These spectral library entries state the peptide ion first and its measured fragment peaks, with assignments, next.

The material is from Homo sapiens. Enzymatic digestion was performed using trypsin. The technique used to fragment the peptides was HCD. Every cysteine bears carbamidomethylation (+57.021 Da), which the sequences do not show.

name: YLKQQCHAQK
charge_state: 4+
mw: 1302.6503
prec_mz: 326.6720
        Mass        Abund          ion
    136.0765          100   immonium Y
    129.1031           73        y1-18
    441.7012           25      y7-17^2
    225.9426           23
    119.0500           22
    226.9505           18
    147.1135           16           y1
    380.8710           15         y9^3
    147.0449           15
    110.0723           13   immonium H
    130.0870           11        y1-17
    441.2086           11
    514.2614           11         y8^2
    337.5013            9
    249.1610            7           a2
    346.2105            7           y3
    208.9396            7
    343.1763            7         y8^3
    310.1774            7
    258.1463            6        y2-17
    342.1305            6
    196.9401            6
    450.2152            6         y7^2
    268.9604            6
    267.9536            5
    375.1963            5
    433.1906            5
    257.1623            5        y2-18
    432.6949            5
    643.3067            4           y5
    608.2269            4
    240.1349            4
    483.2693            4           y4
    168.9082            4
    377.1779            4
    133.0437            4 immonium C(cam)
    195.9320            4
    321.8296            4
    377.6709            3      y6-17^2
    505.7470            3      y8-17^2
    266.1143            3
    129.0665            3
    101.0718            3   immonium Q
    242.1876            3  internal LK
    311.1768            3
    209.9650            3
    319.1505            3
    133.9861            3
    240.0988            3
    177.9211            2
    736.2981            2
    322.1564            2         y5^2
    335.1513            2
    209.1046            2  internal HA
    882.3917            2        y7-17
    331.4983            2
    200.1042            2  internal AQ
    625.2553            2
    191.9552            2
    384.2027            2
    607.2409            2
    175.1197            2
    298.0975            2  internal CH
    208.9582            2
END
Est. probability: 99%

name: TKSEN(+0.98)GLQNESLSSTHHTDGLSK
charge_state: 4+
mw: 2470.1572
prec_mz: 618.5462
        Mass        Abund          ion
    685.3397          100        y13^2
    585.2820           90        y11^2
    129.1025           65        y1-18
    641.8236           58        y12^2
    806.8831           52        y15^2
    757.3845           47           y7
    731.3558           43           b7
    234.1451           36           y2
    404.2512           35           y4
    798.3710           34     y15-17^2
    749.8572           29        y14^2
    230.1503           29           b2
    862.3975           27     y16-17^2
    740.8539           27     y14-18^2
    620.3304           25           y6
    352.1852           25
   1169.5414           24
    541.7672           22        y10^2
    676.3355           22     y13-18^2
    853.8840           21
    894.4418           20           y8
    713.3481           19        b7-18
    244.0929           19  internal NE
    859.4087           18           b8
    173.1288           18 internal SL-28
    226.0826           17 internal NE-18
    600.2657           16        b6-18
    561.2526           15           b5
    147.1129           15           y1
    575.2695           15
    973.4601           14           b9
    789.3680           14        b15^2
   1082.5073           13
    773.8918           13
    519.2820           13           y5
    447.7238           12         y8^2
    313.1153           12
    315.0400           12
    543.2423           12        b5-18
    110.0718           12   immonium H
    474.2231           11
    739.3672           11        y7-18
    343.1794           11
    136.0758           11
    703.3602           11           a7
    797.8788           11     y15-18^2
    217.0824           10  internal SE
    265.1184           10
    574.9410           10
    130.0863           10        y1-17
    841.4020            9        b8-18
    844.8805            9
    853.3961            9
    446.2223            9           b4
    484.2032            9
    201.1238            9  internal SL
    936.4202            9
    258.1448            9 internal GLS
    668.3395            9
    632.8163            8     y12-18^2
    569.2680            8
    496.9923            8
    788.8661            8
    731.8442            8
END
Est. probability: 99%

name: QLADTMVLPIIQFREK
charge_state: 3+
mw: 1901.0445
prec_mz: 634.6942
        Mass        Abund          ion
   1030.6104          100           y8
    515.8088           77         y8^2
    133.0868           51
    197.1298           34
    820.4714           33           y6
    214.1561           32           a2
    741.3641           28        b7-18
    572.3523           26         y9^2
    707.3878           25           y5
    183.1504           24 internal LP-28
    211.1451           24  internal LP
    642.2945           18        b6-18
   1143.6971           15           y9
    854.4525           15        b8-18
    621.8849           14        y10^2
    242.1512           14           b2
    177.1132           14
    512.2390           14        b5-17
    288.1206           12 internal ADT
    185.1659           12 internal VL-28
    231.1173           11  internal MV
    147.1136           11           y1
    832.4567           11
    447.1931           10 internal DTMV
    629.0226           10       p-17^3
    719.3669           10
    332.1639           10 internal TMV
    579.3286           10           y4
    687.9131           10
    831.4584           10 y14^2 isotope
    225.1247           10        b2-17
    187.0730           10  internal AD
    233.0952           10  internal TM
    324.2294            9 internal LPI
    217.0836            8  internal DT
    576.2970            8
    196.1461            8
    933.5538            8           y7
    224.1409            8        b2-18
    511.2523            8        b5-18
    628.6874            8       p-18^3
    325.1888            8
    432.2549            8           y3
    518.2292            7
    213.1607            7  internal VL
    120.0818            7   immonium F
    687.4018            7        y11^2
    856.4670            7
    830.9605            7        y14^2
    141.0667            7
    130.0869            7        y1-17
    129.0664            7
    902.5037            6
    104.0538            6   immonium M
    296.1624            6        b3-17
    625.2716            6
    101.0719            6           a1
    624.2801            6
    822.4525            6     y14-17^2
    410.7368            6         y6^2
    643.2896            6
    795.9432            6
    330.1125            6
    270.1086            5 internal ADT-18
END
Est. probability: 99%

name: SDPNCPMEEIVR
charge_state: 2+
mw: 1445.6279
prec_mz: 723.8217
        Mass        Abund          ion
    873.4498          100           y7
    212.1029           35
    337.0221           26
    175.1193           20           y1
    622.2932           20
    305.9916           15
    509.9928           13
    371.1378           13
    516.3116           13           y4
    136.0757           12
    593.2753           12
    279.1346           12
    825.4457           11
    284.0089           10
    120.0811           10
   1014.4814           10
    645.3558            9           y5
    184.1078            9
    313.0972            9
    515.1561            8
    313.0241            8
    387.2692            8           y3
    974.4456            8
   1147.5298            7           y9
    776.3943            7           y6
    842.1659            7
    849.4861            7
    256.1654            7
    129.1025            6
   1146.5273            6
    167.0814            6
    110.0716            6
    213.0870            6
   1033.4865            4           y8
    465.1984            4
    437.2282            4         y7^2
    376.1507            4
    682.7515            4
    244.1299            4
    841.8277            4
    518.9738            4
    281.1237            4
    372.1335            3 internal PNC
    233.1649            3
    115.0871            3
    584.7604            3
    274.1884            3           y2
    897.0512            3
    315.0408            3
    201.1235            3
    763.1143            3
    782.4698            3
    475.2169            2
   1032.4808            2
    728.9243            2
    343.1432            2
    907.8865            2
    823.2508            2
    858.2558            2
    584.2643            2
    130.0657            2
    683.0828            2
    319.0110            2
    845.8954            2
END
Est. probability: 99%